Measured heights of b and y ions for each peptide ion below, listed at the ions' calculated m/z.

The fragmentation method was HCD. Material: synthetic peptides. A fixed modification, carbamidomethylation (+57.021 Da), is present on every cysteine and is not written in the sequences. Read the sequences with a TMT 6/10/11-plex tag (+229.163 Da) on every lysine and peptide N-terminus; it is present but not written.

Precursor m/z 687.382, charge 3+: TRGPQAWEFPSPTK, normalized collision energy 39
244.163 / 2 [b2(2+)]
287.692 / 32 [y3(2+)]
321.200 / 5 [b4(2+)]
331.218 / 4 [b1]
376.276 / 42 [y1]
379.734 / 5 [y5(2+)]
385.230 / 10 [b5(2+)]
420.748 / 16 [b6(2+)]
453.268 / 3 [y6(2+)]
477.323 / 25 [y2]
487.319 / 8 [b2]
513.788 / 27 [b7(2+)]
544.340 / 2 [b3]
574.376 / 81 [y3]
578.309 / 100 [b8(2+)]
641.393 / 1 [b4]
651.843 / 22 [b9(2+)]
661.408 / 34 [y4]
700.370 / 4 [b10(2+)]
743.886 / 3 [b11(2+)]
758.461 / 45 [y5]
769.452 / 4 [b5]
840.489 / 7 [b6]
905.529 / 6 [y6]
1026.568 / 4 [b7]
1034.572 / 1 [y7]
1155.611 / 13 [b8]
1302.679 / 2 [b9]

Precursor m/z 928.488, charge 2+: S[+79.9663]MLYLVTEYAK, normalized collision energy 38
376.276 / 99 [y1]
397.169 / 52 [b1]
447.313 / 69 [y2]
528.209 / 9 [b2]
610.376 / 79 [y3]
641.293 / 36 [b3]
739.419 / 39 [y4]
804.356 / 31 [b4]
840.466 / 100 [y5]
917.440 / 20 [b5]
939.535 / 57 [y6]
1016.509 / 8 [b6]
1052.619 / 40 [y7]
1215.682 / 28 [y8]
1246.599 / 2 [b8]
1328.766 / 9 [y9]
1459.807 / 7 [y10]

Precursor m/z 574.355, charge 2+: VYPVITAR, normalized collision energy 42
175.119 / 72 [y1]
246.156 / 9 [y2]
329.239 / 71 [b1]
347.204 / 10 [y3]
460.288 / 12 [y4]
492.302 / 100 [b2]
559.356 / 6 [y5]
589.355 / 12 [b3]
656.409 / 45 [y6]
688.423 / 63 [b4]
801.507 / 17 [b5]
819.472 / 40 [y7]

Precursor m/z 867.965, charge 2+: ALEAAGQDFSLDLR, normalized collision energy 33
175.119 / 12 [y1]
288.203 / 100 [y2]
301.207 / 19 [b1]
403.230 / 2 [y3]
414.291 / 12 [b2]
543.334 / 20 [b3]
603.346 / 2 [y5]
614.371 / 13 [b4]
685.408 / 12 [b5]
742.430 / 4 [b6]
750.414 / 19 [y6]
865.441 / 1 [y7]
870.488 / 5 [b7]
985.515 / 15 [b8]
1050.521 / 4 [y9]
1121.559 / 4 [y10]
1132.584 / 2 [b9]
1192.596 / 6 [y11]
1219.616 / 2 [b10]
1321.638 / 4 [y12]
1434.722 / 3 [y13]
1447.727 / 13 [b12]

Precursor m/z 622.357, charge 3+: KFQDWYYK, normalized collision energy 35
294.218 / 8 [b1(2+)]
367.752 / 6 [b2(2+)]
376.276 / 32 [y1]
431.781 / 11 [b3(2+)]
489.295 / 100 [b4(2+)]
539.339 / 35 [y2]
582.334 / 15 [b5(2+)]
587.428 / 7 [b1]
663.866 / 11 [b6(2+)]
702.402 / 20 [y3]
734.497 / 2 [b2]
745.398 / 3 [b7(2+)]
862.555 / 2 [b3]
888.482 / 26 [y4]
977.582 / 18 [b4]
1003.509 / 7 [y5]
1131.567 / 3 [y6]
1163.661 / 3 [b5]
1278.636 / 4 [y7]
1326.725 / 2 [b6]
1489.788 / 1 [b7]

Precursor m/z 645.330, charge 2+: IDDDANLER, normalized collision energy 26
175.119 / 86 [y1]
304.162 / 5 [y2]
343.254 / 22 [b1]
458.281 / 38 [b2]
573.308 / 53 [b3]
602.326 / 100 [y5]
688.335 / 89 [b4]
717.353 / 64 [y6]
759.372 / 12 [b5]
832.380 / 42 [y7]
873.415 / 34 [b6]
947.406 / 33 [y8]
986.499 / 18 [b7]
1115.542 / 69 [b8]

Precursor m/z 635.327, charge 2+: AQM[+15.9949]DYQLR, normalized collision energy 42
175.119 / 71 [y1]
288.203 / 9 [y2]
301.207 / 42 [b1]
416.262 / 6 [y3]
429.266 / 30 [b2]
576.301 / 2 [b3]
579.325 / 100 [y4]
691.328 / 17 [b4]
694.352 / 10 [y5]
854.392 / 3 [b5]
982.450 / 2 [b6]

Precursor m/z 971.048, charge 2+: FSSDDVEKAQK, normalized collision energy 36
376.276 / 54 [y1]
377.239 / 50 [b1]
464.271 / 24 [b2]
504.334 / 35 [y2]
531.340 / 7 [y5(2+)]
551.303 / 11 [b3]
575.371 / 44 [y3]
580.874 / 55 [y6(2+)]
638.387 / 47 [y7(2+)]
666.330 / 68 [b4]
683.866 / 18 [b8(2+)]
695.901 / 4 [y8(2+)]
719.385 / 14 [b9(2+)]
739.417 / 6 [y9(2+)]
781.357 / 100 [b5]
782.933 / 20 [y10(2+)]
783.414 / 32 [b10(2+)]
880.425 / 20 [b6]
932.629 / 45 [y4]
1009.468 / 37 [b7]
1061.672 / 23 [y5]
1160.740 / 65 [y6]
1275.767 / 51 [y7]
1366.725 / 30 [b8]
1390.794 / 8 [y8]
1437.763 / 19 [b9]
1477.826 / 13 [y9]
1564.858 / 28 [y10]
1565.821 / 26 [b10]

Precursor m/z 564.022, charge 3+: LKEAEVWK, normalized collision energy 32
281.681 / 3 [y2(2+)]
343.254 / 9 [b1]
350.760 / 14 [b2(2+)]
376.276 / 29 [y1]
415.281 / 45 [b3(2+)]
450.800 / 32 [b4(2+)]
515.321 / 100 [b5(2+)]
562.355 / 57 [y2]
657.895 / 14 [b7(2+)]
661.423 / 33 [y3]
674.405 / 24 [y7(2+)]
790.466 / 16 [y4]
861.503 / 20 [y5]
990.546 / 9 [y6]
1029.635 / 9 [b5]
1128.703 / 11 [b6]

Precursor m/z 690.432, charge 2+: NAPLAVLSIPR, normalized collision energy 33
175.119 / 14 [y1]
272.172 / 40 [y2]
344.213 / 77 [b1]
385.256 / 5 [y3]
415.250 / 100 [b2]
472.288 / 8 [y4]
483.311 / 1 [y9(2+)]
512.303 / 3 [b3]
585.372 / 9 [y5]
625.387 / 9 [b4]
684.440 / 7 [y6]
696.424 / 25 [b5]
755.477 / 7 [y7]
795.493 / 19 [b6]
868.561 / 3 [y8]
908.577 / 6 [b7]
965.614 / 50 [y9]
995.609 / 10 [b8]
1036.651 / 18 [y10]
1108.693 / 5 [b9]

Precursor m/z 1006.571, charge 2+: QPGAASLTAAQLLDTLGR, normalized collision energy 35
175.119 / 18 [y1]
232.140 / 4 [y2]
345.224 / 3 [y3]
358.229 / 100 [b1]
446.272 / 47 [y4]
455.282 / 2 [b2]
512.303 / 4 [b3]
561.299 / 4 [y5]
583.340 / 9 [b4]
654.377 / 8 [b5]
674.383 / 5 [y6]
741.409 / 7 [b6]
787.467 / 7 [y7]
827.960 / 9 [y17(2+)]
854.493 / 5 [b7]
915.526 / 4 [y8]
955.541 / 6 [b8]
986.563 / 9 [y9]
1026.578 / 5 [b9]
1057.600 / 12 [y10]
1097.615 / 8 [b10]
1158.648 / 15 [y11]
1225.674 / 5 [b11]
1271.732 / 9 [y12]
1338.758 / 2 [b12]
1358.764 / 15 [y13]
1429.801 / 11 [y14]
1500.838 / 5 [y15]
1557.859 / 7 [y16]
1566.869 / 6 [b14]
1654.912 / 88 [y17]
1667.917 / 3 [b15]

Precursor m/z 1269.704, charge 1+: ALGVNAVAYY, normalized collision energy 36
301.207 / 41 [b1]
345.145 / 1 [y2]
414.291 / 31 [b2]
471.313 / 68 [b3]
570.381 / 39 [b4]
684.424 / 100 [b5]
755.461 / 77 [b6]
854.530 / 33 [b7]
925.567 / 14 [b8]
1088.630 / 2 [b9]